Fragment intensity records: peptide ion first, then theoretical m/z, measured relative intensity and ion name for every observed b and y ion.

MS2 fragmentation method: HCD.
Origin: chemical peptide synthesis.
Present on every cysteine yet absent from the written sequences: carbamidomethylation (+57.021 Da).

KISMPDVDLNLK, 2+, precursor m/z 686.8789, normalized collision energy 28
147.113 | 107 [y(1)+]
242.186 | 177 [b(2)+]
260.197 | 82 [y(2)+]
329.218 | 60 [b(3)+]
374.240 | 80 [y(3)+]
457.253 | 60 [y(8)++]
460.259 | 210 [b(4)+]
487.324 | 165 [y(4)+]
500.263 | 17 [b(9)++]
522.773 | 28 [y(9)++]
602.351 | 60 [y(5)+]
613.826 | 22 [b(11)++]
622.831 | 19 [y(11)++]
672.339 | 54 [b(6)+]
701.419 | 99 [y(6)+]
771.407 | 34 [b(7)+]
816.446 | 47 [y(7)+]
886.434 | 151 [b(8)+]
913.499 | 918 [y(8)+]
999.518 | 55 [b(9)+]
1044.539 | 138 [y(9)+]
1113.561 | 150 [b(10)+]
1131.571 | 1000 [y(10)+]
1226.645 | 84 [b(11)+]
1244.656 | 260 [y(11)+]

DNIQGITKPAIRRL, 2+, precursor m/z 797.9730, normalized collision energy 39
230.077 | 1000 [b(2)+]
288.203 | 94 [y(2)+]
343.161 | 172 [b(3)+]
427.290 | 53 [y(7)++]
477.814 | 25 [y(8)++]
528.241 | 87 [b(5)+]
534.356 | 37 [y(9)++]
562.867 | 37 [y(10)++]
626.896 | 77 [y(11)++]
683.438 | 93 [y(12)++]
725.478 | 103 [y(6)+]
740.460 | 183 [y(13)++]
853.573 | 45 [y(7)+]
954.621 | 87 [y(8)+]
1067.705 | 27 [y(9)+]
1124.726 | 115 [y(10)+]
1252.785 | 65 [y(11)+]

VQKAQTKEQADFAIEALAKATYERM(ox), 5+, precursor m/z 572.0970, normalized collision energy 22
166.053 | 81 [y(1)+]
228.134 | 37 [b(2)+]
307.634 | 13 [y(4)++]
322.154 | 13 [y(2)+]
366.859 | 18 [y(9)+++]
390.538 | 19 [y(10)+++]
409.882 | 63 [b(11)+++]
433.552 | 43 [y(11)+++]
451.197 | 28 [y(3)+]
457.724 | 28 [y(7)++]
458.905 | 105 [b(12)+++]
471.247 | 161 [y(12)+++]
482.584 | 237 [b(13)+++]
493.242 | 136 [y(8)++]
494.926 | 22 [y(13)+++]
520.279 | 40 [b(14)+++]
521.288 | 13 [b(9)++]
543.948 | 15 [y(14)+++]
549.784 | 250 [y(9)++]
555.325 | 31 [b(5)+]
563.293 | 79 [b(15)+++]
585.303 | 523 [y(10)++]
586.972 | 23 [b(16)+++]
614.320 | 166 [b(11)++]
649.824 | 1000 [y(11)++]
656.373 | 18 [b(6)+]
687.854 | 208 [b(12)++]
706.366 | 367 [y(12)++]
723.373 | 837 [b(13)++]
741.885 | 101 [y(13)++]
748.406 | 19 [b(21)+++]
779.915 | 285 [b(14)++]
786.345 | 19 [y(6)+]
815.419 | 25 [y(14)++]
844.436 | 65 [b(15)++]
879.955 | 23 [b(16)++]

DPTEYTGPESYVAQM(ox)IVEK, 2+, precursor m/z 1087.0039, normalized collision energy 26
147.113 | 74 [y(1)+]
213.087 | 87 [b(2)+]
276.155 | 291 [y(2)+]
314.135 | 200 [b(3)+]
375.224 | 321 [y(3)+]
443.177 | 753 [b(4)+]
488.308 | 164 [y(4)+]
606.241 | 949 [b(5)+]
635.343 | 215 [y(5)+]
705.353 | 59 [y(12)++]
707.288 | 1000 [b(6)+]
733.863 | 75 [y(13)++]
763.402 | 228 [y(6)+]
764.310 | 476 [b(7)+]
784.387 | 135 [y(14)++]
834.439 | 677 [y(7)+]
865.919 | 286 [y(15)++]
930.440 | 102 [y(16)++]
933.507 | 302 [y(8)+]
980.964 | 128 [y(17)++]
990.405 | 134 [b(9)+]
1029.490 | 143 [y(18)++]
1077.437 | 132 [b(10)+]
1096.571 | 250 [y(9)+]
1183.603 | 248 [y(10)+]
1240.500 | 75 [b(11)+]
1312.645 | 20 [y(11)+]
1339.569 | 228 [b(12)+]
1409.698 | 718 [y(12)+]
1466.720 | 851 [y(13)+]
1567.767 | 479 [y(14)+]
1730.831 | 97 [y(15)+]

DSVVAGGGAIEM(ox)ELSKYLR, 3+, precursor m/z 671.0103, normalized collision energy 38
175.119 | 1000 [y(1)+]
203.066 | 191 [b(2)+]
288.203 | 154 [y(2)+]
302.135 | 232 [b(3)+]
401.203 | 64 [b(4)+]
451.266 | 153 [y(3)+]
579.361 | 86 [y(4)+]
592.803 | 54 [y(9)++]
649.345 | 113 [y(10)++]
666.393 | 204 [y(5)+]
770.395 | 117 [y(14)++]
779.477 | 147 [y(6)+]
805.914 | 283 [y(15)++]
908.520 | 151 [y(7)+]
1055.555 | 92 [y(8)+]
1184.598 | 103 [y(9)+]

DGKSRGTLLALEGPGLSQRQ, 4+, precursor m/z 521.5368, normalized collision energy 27
147.076 | 38 [y(1)+]
173.056 | 3 [b(2)+]
216.122 | 6 [y(3)++]
259.638 | 88 [y(4)++]
301.151 | 8 [b(3)+]
301.156 | 8 [b(6)++]
303.178 | 69 [y(2)+]
316.180 | 62 [y(5)++]
333.858 | 2 [b(10)+++]
371.552 | 14 [b(11)+++]
393.217 | 695 [y(7)++]
408.222 | 20 [b(8)++]
414.566 | 35 [b(12)+++]
421.728 | 232 [y(8)++]
431.236 | 193 [y(3)+]
433.574 | 32 [b(13)+++]
464.764 | 70 [b(9)++]
465.925 | 5 [b(14)+++]
484.932 | 17 [b(15)+++]
500.283 | 413 [b(10)++]
518.268 | 1000 [y(4)+]
551.637 | 18 [b(17)+++]
556.825 | 374 [b(11)++]
578.309 | 3 [y(11)++]
594.323 | 7 [b(18)+++]
621.346 | 172 [b(12)++]
631.352 | 179 [y(5)+]
634.852 | 4 [y(12)++]
646.357 | 8 [b(19)+++]
649.857 | 493 [b(13)++]
688.374 | 353 [y(6)+]
698.383 | 15 [b(14)++]
702.353 | 4 [b(7)+]
726.894 | 284 [b(15)++]
783.436 | 17 [b(16)++]
785.426 | 102 [y(7)+]
815.437 | 17 [b(8)+]
842.448 | 57 [y(8)+]
928.521 | 29 [b(9)+]
999.558 | 64 [b(10)+]
1112.642 | 19 [b(11)+]
1241.685 | 11 [b(12)+]
1298.706 | 9 [b(13)+]

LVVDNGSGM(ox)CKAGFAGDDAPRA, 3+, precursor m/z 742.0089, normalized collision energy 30
213.160 | 1000 [b(2)+]
312.228 | 83 [b(3)+]
343.209 | 115 [y(3)+]
414.246 | 417 [y(4)+]
427.255 | 65 [b(4)+]
460.217 | 16 [y(9)++]
529.273 | 239 [y(5)+]
541.298 | 17 [b(5)+]
588.294 | 26 [y(12)++]
644.300 | 72 [y(6)+]
668.309 | 65 [y(13)++]
701.321 | 388 [y(7)+]
742.373 | 111 [b(8)+]
770.338 | 165 [y(15)++]
772.358 | 304 [y(8)+]
813.854 | 129 [y(16)++]
842.364 | 245 [y(17)++]
899.386 | 343 [y(18)++]
919.427 | 85 [y(9)+]
956.899 | 562 [y(19)++]
976.448 | 243 [y(10)+]
1006.433 | 763 [y(20)++]
1047.485 | 194 [y(11)+]
1055.968 | 51 [y(21)++]
1175.580 | 34 [y(12)+]
1335.611 | 18 [y(13)+]

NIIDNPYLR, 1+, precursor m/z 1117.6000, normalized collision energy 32
175.119 | 176 [y(1)+]
228.134 | 83 [b(2)+]
288.203 | 30 [y(2)+]
341.218 | 29 [b(3)+]
451.266 | 10 [y(3)+]
456.245 | 33 [b(4)+]
548.319 | 177 [y(4)+]
570.288 | 48 [b(5)+]
662.362 | 1000 [y(5)+]
667.341 | 24 [b(6)+]
777.389 | 37 [y(6)+]
830.404 | 25 [b(7)+]
943.488 | 12 [b(8)+]
1003.557 | 12 [y(8)+]

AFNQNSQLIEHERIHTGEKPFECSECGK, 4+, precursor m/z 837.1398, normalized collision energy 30
147.113 | 371 [y(1)+]
204.134 | 161 [y(2)+]
219.113 | 481 [b(2)+]
333.156 | 193 [b(3)+]
364.165 | 499 [y(3)+]
557.221 | 243 [y(9)++]
580.240 | 155 [y(5)+]
734.334 | 254 [y(18)+++]
740.270 | 331 [y(6)+]
852.737 | 213 [y(21)+++]
895.423 | 258 [y(22)+++]
924.434 | 492 [y(23)+++]
962.448 | 321 [y(24)+++]
1032.467 | 181 [y(17)++]
1043.149 | 185 [y(26)+++]
1113.434 | 1000 [y(9)+]
1165.518 | 285 [y(19)++]
1222.060 | 303 [y(20)++]
1241.529 | 189 [y(10)+]

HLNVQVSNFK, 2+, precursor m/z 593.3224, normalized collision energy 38
147.113 | 490 [y(1)+]
251.150 | 1000 [b(2)+]
294.181 | 315 [y(2)+]
296.664 | 47 [b(5)++]
365.193 | 230 [b(3)+]
408.224 | 163 [y(3)+]
464.262 | 308 [b(4)+]
495.256 | 441 [y(4)+]
592.320 | 418 [b(5)+]
594.325 | 269 [y(5)+]
691.389 | 167 [b(6)+]
722.383 | 108 [y(6)+]
778.421 | 84 [b(7)+]
821.452 | 90 [y(7)+]
892.464 | 114 [b(8)+]
935.495 | 202 [y(8)+]
1048.579 | 122 [y(9)+]

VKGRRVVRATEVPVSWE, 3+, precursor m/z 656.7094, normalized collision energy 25
148.060 | 496 [y(1)+]
299.201 | 28 [b(5)++]
334.140 | 642 [y(2)+]
421.172 | 258 [y(3)+]
476.320 | 38 [b(8)++]
617.293 | 269 [y(5)+]
626.883 | 271 [b(11)++]
676.418 | 704 [b(12)++]
716.361 | 61 [y(6)+]
724.944 | 46 [b(13)++]
774.478 | 1000 [b(14)++]
817.994 | 415 [b(15)++]
870.979 | 23 [y(15)++]
911.034 | 288 [b(16)++]

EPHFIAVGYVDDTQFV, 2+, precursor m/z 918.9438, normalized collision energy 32
118.086 | 238 [y(1)+]
227.103 | 49 [b(2)+]
265.155 | 1000 [y(2)+]
364.162 | 193 [b(3)+]
393.213 | 85 [y(3)+]
426.224 | 66 [b(8)++]
507.756 | 190 [b(9)++]
511.230 | 340 [b(4)+]
614.803 | 41 [b(11)++]
624.314 | 325 [b(5)+]
672.317 | 59 [b(12)++]
695.351 | 511 [b(6)+]
722.841 | 115 [b(13)++]
794.420 | 699 [b(7)+]
851.441 | 478 [b(8)+]
1014.504 | 867 [b(9)+]
1113.573 | 394 [b(10)+]
1228.600 | 97 [b(11)+]
1343.627 | 135 [b(12)+]
1444.674 | 151 [b(13)+]
1572.733 | 63 [b(14)+]